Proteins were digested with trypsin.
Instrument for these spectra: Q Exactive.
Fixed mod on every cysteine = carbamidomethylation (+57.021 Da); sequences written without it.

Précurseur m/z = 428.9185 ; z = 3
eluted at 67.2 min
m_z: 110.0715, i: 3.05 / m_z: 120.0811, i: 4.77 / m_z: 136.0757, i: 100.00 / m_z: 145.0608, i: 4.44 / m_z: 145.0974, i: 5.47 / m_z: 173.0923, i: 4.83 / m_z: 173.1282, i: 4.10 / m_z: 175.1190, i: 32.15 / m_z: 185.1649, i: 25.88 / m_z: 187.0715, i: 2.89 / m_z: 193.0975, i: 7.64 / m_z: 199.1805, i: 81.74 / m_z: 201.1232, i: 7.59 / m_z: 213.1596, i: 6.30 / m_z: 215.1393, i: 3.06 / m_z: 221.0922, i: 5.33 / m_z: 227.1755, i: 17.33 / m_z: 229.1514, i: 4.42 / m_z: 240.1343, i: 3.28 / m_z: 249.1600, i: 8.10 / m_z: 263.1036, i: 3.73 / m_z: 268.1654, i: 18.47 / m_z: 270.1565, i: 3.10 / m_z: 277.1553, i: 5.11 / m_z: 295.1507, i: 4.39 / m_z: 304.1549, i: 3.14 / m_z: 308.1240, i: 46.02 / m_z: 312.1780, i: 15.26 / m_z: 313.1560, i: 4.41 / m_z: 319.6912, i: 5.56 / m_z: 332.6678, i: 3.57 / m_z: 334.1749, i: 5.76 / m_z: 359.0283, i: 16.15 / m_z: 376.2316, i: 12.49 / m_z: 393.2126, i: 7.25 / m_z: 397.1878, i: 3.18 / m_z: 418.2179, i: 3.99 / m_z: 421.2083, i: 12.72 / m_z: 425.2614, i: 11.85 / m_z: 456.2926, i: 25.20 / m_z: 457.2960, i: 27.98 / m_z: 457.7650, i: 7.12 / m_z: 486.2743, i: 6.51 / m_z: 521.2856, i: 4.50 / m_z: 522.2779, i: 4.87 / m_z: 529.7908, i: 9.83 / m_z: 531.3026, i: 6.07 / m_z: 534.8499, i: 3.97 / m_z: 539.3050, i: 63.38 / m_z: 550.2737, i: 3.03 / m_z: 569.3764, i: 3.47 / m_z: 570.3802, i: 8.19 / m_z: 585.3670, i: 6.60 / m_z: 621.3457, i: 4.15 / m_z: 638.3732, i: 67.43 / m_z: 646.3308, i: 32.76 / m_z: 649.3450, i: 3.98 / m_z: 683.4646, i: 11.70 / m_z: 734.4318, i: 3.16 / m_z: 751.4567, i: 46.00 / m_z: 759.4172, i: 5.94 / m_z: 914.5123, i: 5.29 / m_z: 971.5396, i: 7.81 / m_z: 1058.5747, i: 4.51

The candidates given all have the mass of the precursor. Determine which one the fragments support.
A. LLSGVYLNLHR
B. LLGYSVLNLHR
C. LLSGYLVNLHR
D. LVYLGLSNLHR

C, namely LLSGYLVNLHR. b and y ions matched: 12 for A, 10 for B, 16 for C and 6 for D.

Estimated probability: 0.99
Peak identities:
y1 +R 175.1190
y2 +H 312.1780
y3 +L 425.2614
y4 +N 539.3050
y4++ 270.1565
y5 +V 638.3732
y5++ 319.6912
y6 +L 751.4567
y6++ 376.2316
y7 +Y 914.5123
y7++ 457.7650
y8 +G 971.5396
y8++ 486.2743
y9 +S 1058.5747
y9++ 529.7908
b2 +LL 227.1755
y2-NH3 295.1507
y4-NH3 522.2779
y5-NH3 621.3457
y6-NH3 734.4318
a2 199.1805
int SG 145.0608
int LS-CO 173.1282
int GY-CO 193.0975
int LS 201.1232
int GY 221.0922
int YL-CO 249.1600
int YL 277.1553
int SGY 308.1240
int GYL 334.1749
int LSGY 421.2083
H immonium 110.0715
Y immonium 136.0757
Further peaks fit a co-eluting peptide: VIDLWGR/2 at m/z 429.74, with b2 213.1596, y3 418.2179, y4 531.3026, y5 646.3308, y6 759.4172